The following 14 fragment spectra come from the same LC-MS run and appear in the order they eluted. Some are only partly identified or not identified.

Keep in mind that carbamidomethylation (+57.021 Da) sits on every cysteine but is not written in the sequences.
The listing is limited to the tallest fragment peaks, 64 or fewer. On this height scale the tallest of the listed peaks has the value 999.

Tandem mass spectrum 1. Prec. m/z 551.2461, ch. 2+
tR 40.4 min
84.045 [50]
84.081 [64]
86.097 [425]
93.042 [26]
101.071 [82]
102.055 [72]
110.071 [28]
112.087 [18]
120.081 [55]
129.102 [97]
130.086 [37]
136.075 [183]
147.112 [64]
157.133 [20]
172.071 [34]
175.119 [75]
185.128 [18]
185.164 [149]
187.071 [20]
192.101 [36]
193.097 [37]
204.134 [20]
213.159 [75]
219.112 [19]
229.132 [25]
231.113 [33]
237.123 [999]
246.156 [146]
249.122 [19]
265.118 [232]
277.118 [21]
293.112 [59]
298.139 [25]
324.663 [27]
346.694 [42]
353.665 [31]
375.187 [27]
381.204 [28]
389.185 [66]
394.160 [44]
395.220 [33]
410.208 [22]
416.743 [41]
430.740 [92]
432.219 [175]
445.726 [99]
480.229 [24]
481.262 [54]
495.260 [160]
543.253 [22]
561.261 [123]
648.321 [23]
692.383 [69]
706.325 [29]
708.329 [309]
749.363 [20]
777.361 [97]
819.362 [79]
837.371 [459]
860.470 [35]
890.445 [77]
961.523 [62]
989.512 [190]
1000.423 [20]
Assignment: TYQ(+0.98)FEGEAR 99%
Annotation:
84.045 immonium E-H2O
102.055 immonium E
112.087 immonium R-NH3
120.081 immonium F
136.075 immonium Y
175.119 y1+
187.071 EG internal
229.132 y2-NH3+
237.123 a2+
246.156 y2+
249.122 Q(+0.98)F-CO internal
265.118 b2+
277.118 Q(+0.98)F internal
293.112 YQ(+0.98) internal
394.160 b3+
432.219 y4+
543.253 y5-H2O+
561.261 y5+
708.329 y6+
819.362 y7-H2O+
837.371 y7+

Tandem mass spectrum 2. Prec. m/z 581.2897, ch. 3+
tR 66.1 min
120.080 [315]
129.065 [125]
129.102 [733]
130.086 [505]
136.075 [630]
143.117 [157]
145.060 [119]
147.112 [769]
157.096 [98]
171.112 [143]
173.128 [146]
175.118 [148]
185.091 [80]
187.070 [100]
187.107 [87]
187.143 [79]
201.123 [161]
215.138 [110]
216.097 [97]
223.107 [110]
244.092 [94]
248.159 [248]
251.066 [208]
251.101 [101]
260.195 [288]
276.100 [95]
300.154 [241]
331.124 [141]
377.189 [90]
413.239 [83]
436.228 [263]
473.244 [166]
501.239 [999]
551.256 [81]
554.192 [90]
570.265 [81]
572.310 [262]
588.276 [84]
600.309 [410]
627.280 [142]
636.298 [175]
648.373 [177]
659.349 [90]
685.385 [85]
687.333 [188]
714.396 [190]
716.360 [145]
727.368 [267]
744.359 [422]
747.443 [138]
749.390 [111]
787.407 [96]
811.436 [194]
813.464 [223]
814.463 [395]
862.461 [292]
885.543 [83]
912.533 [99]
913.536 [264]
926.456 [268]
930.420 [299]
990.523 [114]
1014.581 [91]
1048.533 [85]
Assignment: SRGAEVSGADYM(+15.99)QILK selected as M+1 99%
Annotation:
129.102 y1-H2O+
130.086 y1-NH3+
136.075 immonium Y
147.112 y1+
187.143 y3++
216.097 SGA internal
244.092 GAD internal
260.195 y2+
300.154 AEV internal
331.124 SGAD internal
473.244 a5+
501.239 b5+
554.192 DYM(+15.99)Q internal
572.310 a6+
600.309 b6+
648.373 y5+
687.333 b7+
716.360 a8+
744.359 b8+
811.436 y6+
862.461 y7-CH4SO+
926.456 y7+
930.420 b10+
990.523 y9-CH4SO+

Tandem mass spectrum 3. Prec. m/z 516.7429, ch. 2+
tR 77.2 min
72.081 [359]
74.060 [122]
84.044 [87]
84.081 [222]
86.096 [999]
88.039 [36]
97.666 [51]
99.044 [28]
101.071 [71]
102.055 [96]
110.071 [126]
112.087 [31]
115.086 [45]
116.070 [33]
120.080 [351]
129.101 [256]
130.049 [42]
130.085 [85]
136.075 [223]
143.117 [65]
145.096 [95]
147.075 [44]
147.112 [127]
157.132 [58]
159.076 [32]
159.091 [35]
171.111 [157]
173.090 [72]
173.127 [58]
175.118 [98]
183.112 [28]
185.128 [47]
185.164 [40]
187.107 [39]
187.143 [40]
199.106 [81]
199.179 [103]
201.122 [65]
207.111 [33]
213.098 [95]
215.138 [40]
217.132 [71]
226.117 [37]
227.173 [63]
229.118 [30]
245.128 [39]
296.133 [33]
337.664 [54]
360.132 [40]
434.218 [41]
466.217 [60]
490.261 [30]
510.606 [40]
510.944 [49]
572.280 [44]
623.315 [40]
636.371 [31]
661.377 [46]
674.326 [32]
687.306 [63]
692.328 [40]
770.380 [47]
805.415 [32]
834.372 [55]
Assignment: TPFDLVM(+15.99)HG 75%
Annotation:
72.081 immonium V
74.060 a1+
86.096 immonium L/I
88.039 immonium D
110.071 immonium H
120.080 immonium F
171.111 a2+
199.106 b2+
201.122 DL-CO internal
213.098 y2+
217.132 PF-CO internal
229.118 DL internal
245.128 PF internal
296.133 y3-CH4SO+
360.132 y3+
434.218 y8-CH4SO++
466.217 y8++
572.280 y5+
687.306 y6+
770.380 y7-CH4SO+
834.372 y7+

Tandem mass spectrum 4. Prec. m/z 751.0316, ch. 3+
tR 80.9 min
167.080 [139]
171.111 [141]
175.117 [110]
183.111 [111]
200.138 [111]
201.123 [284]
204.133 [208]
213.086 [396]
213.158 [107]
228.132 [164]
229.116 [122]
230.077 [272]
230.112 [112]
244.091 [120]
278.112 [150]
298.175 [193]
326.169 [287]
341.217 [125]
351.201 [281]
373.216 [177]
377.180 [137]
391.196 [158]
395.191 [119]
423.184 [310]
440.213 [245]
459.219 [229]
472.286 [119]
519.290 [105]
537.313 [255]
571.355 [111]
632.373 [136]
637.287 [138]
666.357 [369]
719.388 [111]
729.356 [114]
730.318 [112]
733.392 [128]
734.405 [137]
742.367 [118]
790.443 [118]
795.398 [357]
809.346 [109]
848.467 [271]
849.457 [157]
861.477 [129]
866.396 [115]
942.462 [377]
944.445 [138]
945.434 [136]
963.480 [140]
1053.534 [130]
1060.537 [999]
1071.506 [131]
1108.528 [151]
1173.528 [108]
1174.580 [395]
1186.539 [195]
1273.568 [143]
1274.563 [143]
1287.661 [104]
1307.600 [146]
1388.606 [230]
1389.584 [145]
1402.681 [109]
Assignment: KYNLISAAN(+0.98)SDEFEEAYRK selected as M+2 90%
Annotation:
230.112 SAA internal
341.217 NLI internal
351.201 b6-H2O++
391.196 YNL internal
519.290 b4+
537.313 y4+
632.373 b5+
637.287 y10++
666.357 y5+
730.318 y12++
790.443 b7+
795.398 y6+
809.346 y14++
861.477 b8+
942.462 y7+
1071.506 y8+
1186.539 y9+
1273.568 y10+
1274.563 y10+ M+1
1307.600 b12+
1388.606 y11+

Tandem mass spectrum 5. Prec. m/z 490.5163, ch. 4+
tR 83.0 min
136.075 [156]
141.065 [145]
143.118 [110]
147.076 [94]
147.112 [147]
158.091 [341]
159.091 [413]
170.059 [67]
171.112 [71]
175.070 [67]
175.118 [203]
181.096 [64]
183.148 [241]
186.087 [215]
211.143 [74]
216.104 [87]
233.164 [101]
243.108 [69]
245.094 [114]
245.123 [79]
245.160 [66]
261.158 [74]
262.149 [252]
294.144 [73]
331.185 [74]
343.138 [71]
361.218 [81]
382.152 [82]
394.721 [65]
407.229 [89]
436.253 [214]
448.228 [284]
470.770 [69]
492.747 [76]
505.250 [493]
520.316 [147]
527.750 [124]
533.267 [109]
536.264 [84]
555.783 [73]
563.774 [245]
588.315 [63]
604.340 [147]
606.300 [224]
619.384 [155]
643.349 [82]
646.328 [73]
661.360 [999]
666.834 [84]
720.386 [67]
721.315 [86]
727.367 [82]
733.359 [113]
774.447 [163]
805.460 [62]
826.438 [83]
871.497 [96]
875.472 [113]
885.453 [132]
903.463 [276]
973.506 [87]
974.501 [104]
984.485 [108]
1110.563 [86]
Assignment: NAGILRDFGGSPIGN(+0.98)SRVK 85%
Annotation:
147.112 y1+
158.091 a2+
186.087 b2+
243.108 b3+
245.160 y4++
331.185 y6++
436.253 y8++
492.747 b10-NH3++
536.264 b11-NH3++
604.340 y5+
643.349 y6-H2O+
661.360 y6+
774.447 y7+
871.497 y8+
984.485 b10-NH3+

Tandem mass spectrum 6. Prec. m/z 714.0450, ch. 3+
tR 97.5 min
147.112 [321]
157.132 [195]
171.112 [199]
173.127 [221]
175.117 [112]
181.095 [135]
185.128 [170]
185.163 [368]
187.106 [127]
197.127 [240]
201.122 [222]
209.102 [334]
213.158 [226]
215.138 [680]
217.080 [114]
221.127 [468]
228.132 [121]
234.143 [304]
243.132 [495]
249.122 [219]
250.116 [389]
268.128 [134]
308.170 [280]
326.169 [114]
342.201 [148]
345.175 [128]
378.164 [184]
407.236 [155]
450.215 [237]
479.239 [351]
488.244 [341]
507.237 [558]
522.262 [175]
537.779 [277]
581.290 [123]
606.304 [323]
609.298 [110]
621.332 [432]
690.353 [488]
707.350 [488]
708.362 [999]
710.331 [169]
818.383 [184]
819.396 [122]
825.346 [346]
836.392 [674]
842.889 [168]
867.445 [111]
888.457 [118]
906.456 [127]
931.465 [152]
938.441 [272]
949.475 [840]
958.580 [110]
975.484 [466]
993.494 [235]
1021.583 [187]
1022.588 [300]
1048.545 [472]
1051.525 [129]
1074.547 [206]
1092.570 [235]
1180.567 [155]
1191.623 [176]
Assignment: AHVVDVAPTSVVIETIGSESK selected as M+2 80%
Annotation:
147.112 y1+
209.102 b2+
234.143 y2+
308.170 b3+
345.175 y3-H2O+
407.236 b4+
450.215 y4+
507.237 y5+
522.262 b5+
621.332 b6+

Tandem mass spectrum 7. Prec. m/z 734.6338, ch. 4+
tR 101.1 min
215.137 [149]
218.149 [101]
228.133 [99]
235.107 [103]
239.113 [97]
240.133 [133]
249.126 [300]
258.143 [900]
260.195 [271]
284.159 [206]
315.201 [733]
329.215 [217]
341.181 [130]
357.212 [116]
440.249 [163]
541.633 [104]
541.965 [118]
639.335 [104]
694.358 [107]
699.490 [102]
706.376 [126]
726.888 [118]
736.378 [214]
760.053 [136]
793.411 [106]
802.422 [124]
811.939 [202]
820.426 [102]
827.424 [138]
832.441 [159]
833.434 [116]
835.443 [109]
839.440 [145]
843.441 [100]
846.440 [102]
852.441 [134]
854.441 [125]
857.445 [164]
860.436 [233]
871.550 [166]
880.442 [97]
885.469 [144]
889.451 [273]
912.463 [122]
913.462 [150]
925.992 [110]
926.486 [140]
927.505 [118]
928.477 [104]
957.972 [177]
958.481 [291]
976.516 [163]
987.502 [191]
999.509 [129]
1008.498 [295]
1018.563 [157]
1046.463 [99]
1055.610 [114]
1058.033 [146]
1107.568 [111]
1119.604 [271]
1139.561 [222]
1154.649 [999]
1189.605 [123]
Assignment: SLGVTTVYVTHDQ(+0.98)TEALTM(+15.99)GDRIAVLK 90%
Annotation:
240.133 b3-H2O+
258.143 b3+
260.195 y2+
329.215 a4+
357.212 b4+
440.249 b5-H2O+
699.490 y6+
760.053 y20+++
857.445 y16-CH4SO++
860.436 y23+++
880.442 y16-H2O++
889.451 y16++
912.463 y25+++
957.972 y17++
958.481 y17++ M+1
999.509 y18-H2O++
1008.498 y18++
1018.563 y9+
1055.610 y10-CH4SO+
1058.033 y19++
1107.568 y20-CH4SO++
1119.604 y10+
1139.561 y20++

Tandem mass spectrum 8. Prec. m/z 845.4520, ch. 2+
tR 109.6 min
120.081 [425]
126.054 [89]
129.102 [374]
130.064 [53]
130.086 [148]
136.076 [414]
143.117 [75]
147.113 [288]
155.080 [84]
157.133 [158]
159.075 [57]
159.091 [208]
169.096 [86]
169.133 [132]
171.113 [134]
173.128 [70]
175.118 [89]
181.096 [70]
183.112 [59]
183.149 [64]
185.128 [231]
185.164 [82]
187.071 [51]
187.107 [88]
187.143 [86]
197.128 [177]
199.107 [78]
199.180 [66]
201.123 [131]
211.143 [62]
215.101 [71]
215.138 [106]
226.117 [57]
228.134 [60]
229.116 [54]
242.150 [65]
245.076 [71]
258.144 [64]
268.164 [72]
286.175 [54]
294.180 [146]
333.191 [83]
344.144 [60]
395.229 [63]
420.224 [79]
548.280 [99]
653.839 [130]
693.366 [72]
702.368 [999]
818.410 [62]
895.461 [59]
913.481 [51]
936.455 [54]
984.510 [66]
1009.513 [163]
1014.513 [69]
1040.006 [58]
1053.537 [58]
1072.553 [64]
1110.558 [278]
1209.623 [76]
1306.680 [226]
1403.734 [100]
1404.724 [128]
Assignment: ALTPPVTGGFSLGASWK selected as M+1 99%
Annotation:
120.081 immonium F
129.102 y1-H2O+
130.086 y1-NH3+
143.117 LG-CO internal
147.113 y1+
157.133 a2+
159.075 TG internal
159.091 immonium W
169.133 PV-CO internal
171.113 LG internal
173.128 VT-CO internal
181.096 TP-H2O internal
183.112 VT-H2O internal
185.128 b2+
187.143 LT-CO internal
197.128 PV internal
199.107 TP internal
201.123 VT internal
215.138 LT internal
242.150 LGA internal
258.144 VTG internal
268.164 b3-H2O+
286.175 b3+
294.180 PPV internal
333.191 y2+
395.229 TPPV internal
420.224 y3+
548.280 y5+
653.839 y13++
693.366 y14-H2O++
702.368 y14++
895.461 y8+
1009.513 y10+
1110.558 y11+
1209.623 y12+
1306.680 y13+
1403.734 y14+

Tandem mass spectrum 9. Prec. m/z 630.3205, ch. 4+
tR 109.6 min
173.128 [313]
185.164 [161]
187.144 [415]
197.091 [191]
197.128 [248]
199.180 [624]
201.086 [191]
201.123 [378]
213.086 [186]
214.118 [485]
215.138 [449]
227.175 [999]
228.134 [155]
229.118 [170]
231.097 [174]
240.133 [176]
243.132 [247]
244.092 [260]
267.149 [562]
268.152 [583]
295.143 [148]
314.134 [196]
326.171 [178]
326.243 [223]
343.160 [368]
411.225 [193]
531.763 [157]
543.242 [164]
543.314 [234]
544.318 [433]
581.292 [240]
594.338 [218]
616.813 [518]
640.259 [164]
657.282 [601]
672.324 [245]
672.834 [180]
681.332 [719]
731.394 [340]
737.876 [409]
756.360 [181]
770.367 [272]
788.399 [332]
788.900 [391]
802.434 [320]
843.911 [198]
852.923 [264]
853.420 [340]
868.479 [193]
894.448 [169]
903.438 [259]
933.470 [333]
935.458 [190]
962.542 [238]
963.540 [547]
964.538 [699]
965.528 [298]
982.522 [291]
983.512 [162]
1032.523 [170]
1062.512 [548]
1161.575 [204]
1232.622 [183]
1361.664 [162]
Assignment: VNQ(+0.98)IGSLTETLEAVEMAHRAGYK 98%
Annotation:
197.091 b2-NH3+
214.118 b2+
268.152 y7+++
343.160 b3+
531.763 y9++
581.292 y10++
594.338 y5+
616.813 y11++
672.324 y12-H2O++
672.834 y12-NH3++
681.332 y12++
731.394 y6+
737.876 y13++
788.399 y14++
788.900 y14++ M+1
802.434 y7+
843.911 y15-H2O++
852.923 y15++
853.420 y15++ M+1
894.448 y16-H2O++
903.438 y16++
933.470 y8+
1032.523 b19-NH3++
1062.512 y9+
1161.575 y10+
1232.622 y11+
1361.664 y12+

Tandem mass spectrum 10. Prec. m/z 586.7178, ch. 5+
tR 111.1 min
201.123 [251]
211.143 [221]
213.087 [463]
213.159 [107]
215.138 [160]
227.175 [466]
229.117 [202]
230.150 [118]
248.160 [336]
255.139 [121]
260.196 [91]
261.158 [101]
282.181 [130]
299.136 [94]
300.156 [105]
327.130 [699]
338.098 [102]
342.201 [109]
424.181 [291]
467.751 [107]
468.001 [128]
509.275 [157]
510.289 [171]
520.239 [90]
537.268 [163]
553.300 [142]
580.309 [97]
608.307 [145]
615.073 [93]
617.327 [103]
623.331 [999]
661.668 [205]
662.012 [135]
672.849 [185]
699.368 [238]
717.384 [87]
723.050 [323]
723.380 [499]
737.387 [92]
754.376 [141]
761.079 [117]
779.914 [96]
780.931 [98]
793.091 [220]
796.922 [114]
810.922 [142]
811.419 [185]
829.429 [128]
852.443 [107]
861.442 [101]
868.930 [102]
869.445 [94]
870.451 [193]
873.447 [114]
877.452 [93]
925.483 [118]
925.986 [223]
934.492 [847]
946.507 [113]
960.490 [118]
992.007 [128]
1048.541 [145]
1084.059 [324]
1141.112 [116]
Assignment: LLPNN(+0.98)PLALDPLGTSRERFYHYLTK 45%; else LLPN(+0.98)NPLALDPLGTSRERFYHYLTK 45%
Annotation under the best match:
201.123 LD-CO internal
211.143 LP internal
213.087 N(+0.98)P internal
215.138 LT internal
227.175 b2+
229.117 LD internal
230.150 y2-H2O+
248.160 y2+
282.181 PLA internal
300.156 ALD internal
327.130 PNN(+0.98) internal
424.181 PNN(+0.98)P internal
510.289 PLALD internal
537.268 PNN(+0.98)PL internal
553.300 b5+
608.307 PNN(+0.98)PLA internal
623.331 y15+++
661.668 y16+++
699.368 y17+++
723.050 y18+++
723.380 y18+++ M+1
793.091 y20+++
829.429 y13++
869.445 y22+++
877.452 y14-NH3++
925.483 y15-H2O++
925.986 y15-NH3++
934.492 y15++
992.007 y16++
1048.541 y17++
1084.059 y18++

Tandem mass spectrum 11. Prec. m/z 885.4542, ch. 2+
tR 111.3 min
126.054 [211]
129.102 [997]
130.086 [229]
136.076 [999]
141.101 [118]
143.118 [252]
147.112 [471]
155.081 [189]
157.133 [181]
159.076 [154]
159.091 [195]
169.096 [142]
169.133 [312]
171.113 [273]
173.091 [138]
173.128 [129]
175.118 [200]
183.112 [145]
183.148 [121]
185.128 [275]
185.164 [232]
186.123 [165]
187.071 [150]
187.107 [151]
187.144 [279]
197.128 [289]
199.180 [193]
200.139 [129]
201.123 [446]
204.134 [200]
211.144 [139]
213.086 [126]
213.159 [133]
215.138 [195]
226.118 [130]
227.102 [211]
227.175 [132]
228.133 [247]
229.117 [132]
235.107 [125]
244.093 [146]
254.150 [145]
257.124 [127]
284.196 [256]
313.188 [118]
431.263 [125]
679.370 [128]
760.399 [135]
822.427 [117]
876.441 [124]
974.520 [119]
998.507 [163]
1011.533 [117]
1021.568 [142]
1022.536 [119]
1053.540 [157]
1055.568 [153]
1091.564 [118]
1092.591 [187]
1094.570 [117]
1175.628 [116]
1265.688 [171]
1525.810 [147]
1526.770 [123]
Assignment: ADFPVM(+15.99)ATAGLTFNLGK selected as M+1 85%
Annotation:
129.102 y1-H2O+
130.086 y1-NH3+
147.112 y1+
159.076 a2+
186.123 y2-H2O+
187.071 b2+
187.107 y2-NH3+
204.134 y2+
431.263 y4+
679.370 y6+
876.441 precursor-NH3++
1021.568 y10+
1092.591 y11+

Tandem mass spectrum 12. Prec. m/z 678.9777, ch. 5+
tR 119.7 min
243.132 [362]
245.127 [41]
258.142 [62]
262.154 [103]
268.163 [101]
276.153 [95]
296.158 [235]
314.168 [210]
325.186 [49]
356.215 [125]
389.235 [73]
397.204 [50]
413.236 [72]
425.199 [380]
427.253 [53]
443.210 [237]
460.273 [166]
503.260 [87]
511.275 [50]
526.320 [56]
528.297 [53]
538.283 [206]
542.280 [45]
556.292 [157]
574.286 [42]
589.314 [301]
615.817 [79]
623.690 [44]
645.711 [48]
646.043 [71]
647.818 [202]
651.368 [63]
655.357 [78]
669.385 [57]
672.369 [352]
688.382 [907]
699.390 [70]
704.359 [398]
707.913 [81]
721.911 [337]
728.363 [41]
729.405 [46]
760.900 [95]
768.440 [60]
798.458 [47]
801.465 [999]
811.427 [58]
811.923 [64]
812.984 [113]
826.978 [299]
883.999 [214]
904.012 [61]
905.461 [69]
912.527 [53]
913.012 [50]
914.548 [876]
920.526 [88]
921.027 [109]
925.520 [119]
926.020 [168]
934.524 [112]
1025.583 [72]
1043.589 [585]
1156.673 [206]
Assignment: ANRPFLVFIREVPLNTIIFM(+15.99)GRVANPCVK selected as M+3 90%
Annotation:
325.186 PLN internal
503.260 y4+
574.286 y10++
615.817 y11-CH4SO++
647.818 y11++
699.390 b6+
704.359 y12++
721.911 b12++
760.900 y13++
798.458 b7+
811.427 y14++
811.923 y14++ M+1
826.978 b14++
883.999 b15++
925.520 b16-H2O++
926.020 b16-H2O++ M+1
934.524 b16++

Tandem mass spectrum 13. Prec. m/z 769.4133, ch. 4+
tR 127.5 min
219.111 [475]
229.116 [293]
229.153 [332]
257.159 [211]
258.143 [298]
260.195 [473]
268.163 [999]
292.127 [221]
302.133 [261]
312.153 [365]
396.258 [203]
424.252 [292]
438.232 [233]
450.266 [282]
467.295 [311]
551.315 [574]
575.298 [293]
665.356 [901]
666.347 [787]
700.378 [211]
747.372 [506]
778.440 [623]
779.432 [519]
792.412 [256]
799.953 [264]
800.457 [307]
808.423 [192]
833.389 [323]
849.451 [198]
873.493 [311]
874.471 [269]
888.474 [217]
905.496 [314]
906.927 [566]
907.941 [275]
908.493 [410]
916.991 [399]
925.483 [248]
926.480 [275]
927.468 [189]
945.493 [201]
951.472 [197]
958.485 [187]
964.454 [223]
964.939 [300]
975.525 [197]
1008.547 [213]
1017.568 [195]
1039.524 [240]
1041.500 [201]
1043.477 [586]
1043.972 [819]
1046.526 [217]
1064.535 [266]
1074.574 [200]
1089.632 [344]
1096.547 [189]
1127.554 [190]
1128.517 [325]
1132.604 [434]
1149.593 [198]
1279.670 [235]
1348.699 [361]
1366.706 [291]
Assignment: AKPAVPFGGIYRLIDFSLSN(+0.98)M(+15.99)INSGFLK selected as M+2 85%
Annotation:
260.195 y2+
268.163 PAV internal
292.127 SGF internal
396.258 KPAV internal
450.266 b5-NH3+
467.295 b5+
551.315 y5+
665.356 y6+
778.440 y7+
799.953 b15++
800.457 b15++ M+1
808.423 b9-NH3+
873.493 b16++
908.493 b17-NH3++
916.991 b17++
925.483 y8+
926.480 y8+ M+1
958.485 y26+++
1008.547 b19-NH3++
1074.574 b20++

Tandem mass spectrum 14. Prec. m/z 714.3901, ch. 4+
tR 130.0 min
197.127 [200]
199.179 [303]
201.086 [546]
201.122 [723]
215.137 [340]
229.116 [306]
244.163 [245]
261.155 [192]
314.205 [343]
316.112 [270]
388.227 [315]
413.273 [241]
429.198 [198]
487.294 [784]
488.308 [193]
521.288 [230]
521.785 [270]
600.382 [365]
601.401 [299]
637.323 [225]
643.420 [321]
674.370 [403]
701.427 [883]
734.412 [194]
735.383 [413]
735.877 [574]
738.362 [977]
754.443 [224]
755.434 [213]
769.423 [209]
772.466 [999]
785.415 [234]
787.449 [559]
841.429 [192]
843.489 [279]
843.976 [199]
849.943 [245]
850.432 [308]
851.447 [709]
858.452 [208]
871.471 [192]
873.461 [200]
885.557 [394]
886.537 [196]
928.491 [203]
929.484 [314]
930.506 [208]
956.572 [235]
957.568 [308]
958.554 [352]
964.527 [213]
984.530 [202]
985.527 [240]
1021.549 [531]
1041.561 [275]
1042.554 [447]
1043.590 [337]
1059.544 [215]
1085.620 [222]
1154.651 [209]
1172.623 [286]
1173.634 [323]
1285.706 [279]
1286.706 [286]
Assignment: VMQ(+0.98)TGKPLAIIAEDVEAEALATLVVNR selected as M+2 65%; else VMQTGKPLAIIAEDVEAEALATLVVNR selected as M+3 25%
The 1 Da shift has two readings: isotope or deamidation.
Annotation under the best match:
314.205 TLV internal
316.112 AED internal
388.227 y3+
413.273 TLVV internal
429.198 IAED internal
487.294 y4+
600.382 y5+
701.427 y6+
754.443 y7-H2O+
755.434 y7-NH3+
772.466 y7+
841.429 y16-H2O++
850.432 y16++
885.557 y8+
956.572 y9+
957.568 y9+ M+1
1085.620 y10+
1285.706 y12+
1286.706 y12+ M+1

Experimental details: Calculus (<10 mg) decalcified with EDTA (Tryps-IN protocol); EDTA supernatant and washed pellet fractions digested with trypsin and Lys-C, C18 StageTip cleanup; LC-MS/MS on Orbitrap Q Exactive Plus. The digest was prepared with trypsin. MS instrument: Q Exactive Plus | fragmentation: HCD.